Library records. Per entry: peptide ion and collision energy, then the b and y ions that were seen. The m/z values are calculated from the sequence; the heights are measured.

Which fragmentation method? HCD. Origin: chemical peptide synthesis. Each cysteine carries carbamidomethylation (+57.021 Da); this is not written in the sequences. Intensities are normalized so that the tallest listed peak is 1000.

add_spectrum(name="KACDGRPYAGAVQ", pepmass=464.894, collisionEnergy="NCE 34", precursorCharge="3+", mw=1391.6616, mass_to_charge=[147.076,200.139,246.145,344.663,474.721,475.197,510.240,538.751,574.269,623.803,688.320,1076.494,1147.531], i=[1000,37,62,12,33,39,51,299,705,114,30,38,147], annotation=["y1","b2","y2","b6++","b8++","b4","b9++","b10++","b11++","b12++","b6","b10","b11"])

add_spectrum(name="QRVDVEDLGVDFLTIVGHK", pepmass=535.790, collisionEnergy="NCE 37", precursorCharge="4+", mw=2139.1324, mass_to_charge=[147.113,284.172,299.669,341.193,440.262,499.262,553.346,593.335,598.331,654.393,727.373,767.477,842.400,1029.573], i=[339,154,103,233,301,1000,151,111,469,421,123,426,545,280], annotation=["y1","y2","b5++","y3","y4","b4","y5","y11++","b5","y6","b6","y7","b7","y9"])

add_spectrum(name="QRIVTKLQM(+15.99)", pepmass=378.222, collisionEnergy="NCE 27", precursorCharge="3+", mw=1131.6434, mass_to_charge=[143.087,166.053,199.629,249.163,285.167,294.112,368.207,398.251,407.196,420.277,484.306,497.319,502.800,535.291,598.367,636.339,726.462,735.407], i=[40,458,108,45,476,127,13,1000,134,128,73,295,76,244,160,713,51,55], annotation=["b2++","y1","b3++","b4++","b2","y2","y6++","b3","y3","b7++","b8++","b4","y8++","y4","b5","y5","b6","y6"])

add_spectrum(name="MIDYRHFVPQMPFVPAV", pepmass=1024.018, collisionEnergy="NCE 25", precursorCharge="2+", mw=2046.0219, mass_to_charge=[189.123,245.132,286.176,385.245,629.366,644.319,679.323,709.839,758.365,760.406,816.382,831.900,881.434,929.960,963.451,985.518,1062.519,1287.630,1418.671,1662.792,1761.860], i=[36,145,734,49,158,167,44,272,94,58,44,546,639,35,111,260,1000,64,350,43,275], annotation=["y2","b2","y3","y4","y6","b10++","b5","b11++","b12++","y7","b6","b13++","b14++","b15++","b7","y9","b8","b10","b11","b13","b14"])

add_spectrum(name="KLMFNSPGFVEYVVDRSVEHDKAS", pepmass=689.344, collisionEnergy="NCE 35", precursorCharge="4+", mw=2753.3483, mass_to_charge=[106.050,177.087,242.186,305.182,361.189,373.227,420.209,438.226,447.897,502.251,511.760,514.760,520.295,557.268,572.273,621.807,634.338,657.333,671.341,678.669,721.370,752.873,756.881,817.394,817.398,866.929,875.444,940.463,968.974,1017.500,1022.513,1028.512,1121.581,1143.539,1242.607,1250.624], i=[131,45,119,392,95,318,314,54,40,92,51,126,183,283,130,477,160,46,582,111,460,767,64,1000,1000,396,932,124,202,146,641,117,91,58,55,90], annotation=["y1","y2","b2","y3","b6++","b3","y4","b8++","y12+++","y13+++","b9++","y9++","b4","y5","y10++","y11++","b5","b17+++","y12++","y18+++","b6","y13++","b13++","y14++","b21+++","y15++","b8","y16++","y17++","y18++","b9","y9","b10","y10","y11","b11"])

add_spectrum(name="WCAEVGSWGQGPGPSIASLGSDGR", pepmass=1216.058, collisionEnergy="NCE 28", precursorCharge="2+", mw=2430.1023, mass_to_charge=[175.119,232.140,347.117,347.167,418.154,434.199,491.221,547.197,604.305,646.265,691.337,703.287,728.363,762.374,790.319,821.403,875.458,893.429,942.964,962.490,976.398,1007.485,1033.420,1059.543,1116.564,1161.478,1213.617,1218.500,1270.639,1398.697,1455.719,1641.798,1669.743,1728.830,1785.851,1884.920], i=[83,404,392,112,205,122,789,407,302,257,634,75,19,676,102,34,151,32,71,35,140,40,42,283,103,197,747,130,1000,144,751,198,64,124,368,72], annotation=["y1","y2","b2","y3","b3","y4","y5","b4","y6","b5","y7","b6","y16++","y8","b7","y17++","y9","y19++","y20++","y10","b8","y21++","b9","y11","y12","b10","y13","b11","y14","y15","y16","y17","b16","y18","y19","y20"])

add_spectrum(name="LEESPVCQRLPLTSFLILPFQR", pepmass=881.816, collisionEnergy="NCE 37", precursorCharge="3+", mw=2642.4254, mass_to_charge=[175.119,243.134,372.177,459.209,547.299,660.383,773.467,886.551,995.059,1033.619,1093.119,1120.651,1136.635,1201.157,1212.604,1221.699,1431.836], i=[404,886,153,97,1000,573,659,460,266,118,626,177,349,235,91,208,289], annotation=["y1","b2","b3","b4","y4","y5","y6","y7","y16++","y8","y18++","y9","y19++","y20++","b10","y10","y12"])

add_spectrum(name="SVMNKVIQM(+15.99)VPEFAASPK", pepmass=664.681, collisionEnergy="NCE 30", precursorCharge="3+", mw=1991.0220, mass_to_charge=[147.113,187.108,244.166,318.148,331.198,402.235,423.721,450.752,473.256,524.270,560.286,620.340,659.354,749.383,772.439,837.948,846.436,900.497,903.468,945.504,1047.533,1092.539,1220.598,1333.682], i=[71,233,105,15,88,46,180,44,114,134,18,123,95,69,87,63,1000,73,217,90,56,49,17,26], annotation=["y1","b2","y2","b3","y3","y4","y8++","b8++","y9++","b9++","b5","y6","b6","y7","b7","y15++","y8","b8","y16++","y9","b9","y10","y11","y12"])

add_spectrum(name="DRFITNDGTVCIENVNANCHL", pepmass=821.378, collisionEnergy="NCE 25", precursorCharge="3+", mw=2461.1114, mass_to_charge=[215.099,269.161,510.741,532.288,543.234,614.271,633.336,640.290,672.295,728.314,747.378,827.383,862.405,867.909,941.426,1020.474,1070.468,1119.543,1183.552,1279.574,1343.583], i=[207,152,153,205,257,199,143,211,116,1000,158,338,173,510,478,437,573,578,161,219,156], annotation=["y3++","y2","b9++","b4","y4","y5","b5","b11++","y11++","y6","b6","y7","b7","b15++","y8","b9","y9","b10","y10","b11","y11"])

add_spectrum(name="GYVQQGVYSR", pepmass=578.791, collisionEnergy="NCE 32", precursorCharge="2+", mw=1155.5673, mass_to_charge=[175.119,221.092,320.160,425.214,448.219,524.283,581.304,709.363,837.421,936.490], i=[252,752,218,409,78,117,1000,892,912,243], annotation=["y1","b2","b3","y3","b4","y4","y5","y6","y7","y8"])

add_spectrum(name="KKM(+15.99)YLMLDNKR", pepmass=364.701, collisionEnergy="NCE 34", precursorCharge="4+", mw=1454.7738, mass_to_charge=[129.102,152.111,175.119,209.132,257.197,266.646,297.169,303.214,323.188,340.694,388.708,404.233,406.214,417.257,445.250,526.781,532.284,567.296,645.368,680.380,776.408,811.420,889.492], i=[583,20,1000,933,54,70,7,560,456,58,427,36,21,445,47,15,766,25,466,31,85,19,12], annotation=["b2++","y2++","y1","y3++","b2","y4++","y7+++","y2","y5++","b5++","y6++","b3","b6++","y3","y7++","y8++","y4","b4","y5","b5","y6","b6","y7"])